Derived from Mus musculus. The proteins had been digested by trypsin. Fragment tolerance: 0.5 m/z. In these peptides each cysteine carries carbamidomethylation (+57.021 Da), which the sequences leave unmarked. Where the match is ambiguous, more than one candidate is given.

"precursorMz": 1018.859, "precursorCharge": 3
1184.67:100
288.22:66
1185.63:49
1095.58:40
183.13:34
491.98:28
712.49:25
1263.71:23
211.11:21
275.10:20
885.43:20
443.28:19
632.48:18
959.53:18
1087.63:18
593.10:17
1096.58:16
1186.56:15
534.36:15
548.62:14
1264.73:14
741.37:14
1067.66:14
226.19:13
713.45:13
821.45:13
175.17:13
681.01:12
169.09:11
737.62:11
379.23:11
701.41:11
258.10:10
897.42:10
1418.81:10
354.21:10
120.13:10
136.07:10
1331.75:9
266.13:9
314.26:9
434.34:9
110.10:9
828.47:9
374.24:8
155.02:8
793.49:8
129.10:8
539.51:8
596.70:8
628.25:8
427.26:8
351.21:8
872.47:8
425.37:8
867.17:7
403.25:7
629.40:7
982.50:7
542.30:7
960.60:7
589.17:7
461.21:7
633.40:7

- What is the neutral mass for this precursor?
  (m/z − 1.00728) × 3 = 3053.555 Da.

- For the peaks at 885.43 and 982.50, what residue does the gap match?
  Gap of 97.07 observed, consistent with residue mass 97.05 for proline (P).

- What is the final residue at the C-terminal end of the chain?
  R, that is, arginine.

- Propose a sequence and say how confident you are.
  #1 HHPQQLSGPLPAPLYSFPGASCPVLDLR (0.99)

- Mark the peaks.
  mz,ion
110.10,Imm-H
120.13,Imm-F
136.07,Imm-Y
175.17,y1
275.10,b2
288.22,y2
354.21,b3-H2O
403.25,y3
443.28,b8++
491.98,b9++ or b14+++
548.62,b10++
593.10,y11++
628.25,b5
632.48,b12++
681.01,b13++
712.49,y6
737.62,b14++
741.37,b6
828.47,b7
872.47,y7
885.43,b8
959.53,y8
960.60,y8 iso1
982.50,b9
1087.63,y10
1095.58,b10
1096.58,b10 iso1
1184.67,y11
1185.63,y11 iso1
1263.71,b12
1264.73,b12 iso1
1331.75,y12
1418.81,y13

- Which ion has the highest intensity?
  That's y11 at m/z 1184.67, in other words the last 11 residues (PGASCPVLDLR), charge 1+.

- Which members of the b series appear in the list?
  b2, b5, b6, b7, b8, b9, b10, b12, b13 and b14.